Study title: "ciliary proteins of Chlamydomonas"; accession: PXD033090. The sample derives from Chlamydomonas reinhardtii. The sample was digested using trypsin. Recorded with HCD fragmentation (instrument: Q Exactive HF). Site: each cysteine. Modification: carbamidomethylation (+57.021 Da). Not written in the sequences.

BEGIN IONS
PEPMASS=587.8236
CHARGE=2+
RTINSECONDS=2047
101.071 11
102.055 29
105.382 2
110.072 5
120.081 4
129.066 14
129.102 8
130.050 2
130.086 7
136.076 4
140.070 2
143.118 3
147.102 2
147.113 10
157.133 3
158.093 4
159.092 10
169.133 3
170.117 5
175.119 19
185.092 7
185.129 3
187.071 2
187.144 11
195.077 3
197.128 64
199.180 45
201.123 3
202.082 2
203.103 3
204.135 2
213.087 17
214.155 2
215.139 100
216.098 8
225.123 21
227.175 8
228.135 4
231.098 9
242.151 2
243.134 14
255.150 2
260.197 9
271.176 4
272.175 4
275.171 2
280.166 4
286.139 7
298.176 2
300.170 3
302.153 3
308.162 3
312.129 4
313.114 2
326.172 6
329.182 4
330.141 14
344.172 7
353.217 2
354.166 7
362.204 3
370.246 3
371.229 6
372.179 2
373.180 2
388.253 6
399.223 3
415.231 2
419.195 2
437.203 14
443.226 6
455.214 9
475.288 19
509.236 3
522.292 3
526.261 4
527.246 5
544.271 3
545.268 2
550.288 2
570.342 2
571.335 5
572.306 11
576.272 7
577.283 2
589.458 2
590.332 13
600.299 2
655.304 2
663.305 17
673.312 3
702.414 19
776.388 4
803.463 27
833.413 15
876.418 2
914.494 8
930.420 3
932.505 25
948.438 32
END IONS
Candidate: EIETINSQIK
Estimated confidence: 0.99
PTMs: none | Formula: C50H87N13O19 | Error: +7.3 ppm | Protein: Uncharacterized protein (CHLRE_14g617250v5, A8HNU2) | Location: 67-76 | Protein's organism: Chlamydomonas reinhardtii | Precursor neutral mass: 1173.633 Da
Fragment matches: 101.071 -> immonium Q, 102.055 -> a1, 129.102 -> y1-H2O, 130.086 -> y1-NH3, 147.113 -> y1, 215.139 -> a2, 225.123 -> b2-H2O, 243.134 -> b2, 260.197 -> y2, 312.129 -> int(NSQ-H2O), 329.182 -> int(TIN), 330.141 -> int(NSQ), 354.166 -> b3-H2O, 370.246 -> y3-H2O, 371.229 -> y3-NH3, 372.179 -> b3, 388.253 -> y3, 443.226 -> int(INSQ), 455.214 -> b4-H2O, 475.288 -> y4, 572.306 -> y5-NH3, 702.414 -> y6, 803.463 -> y7, 914.494 -> y8-H2O, 932.505 -> y8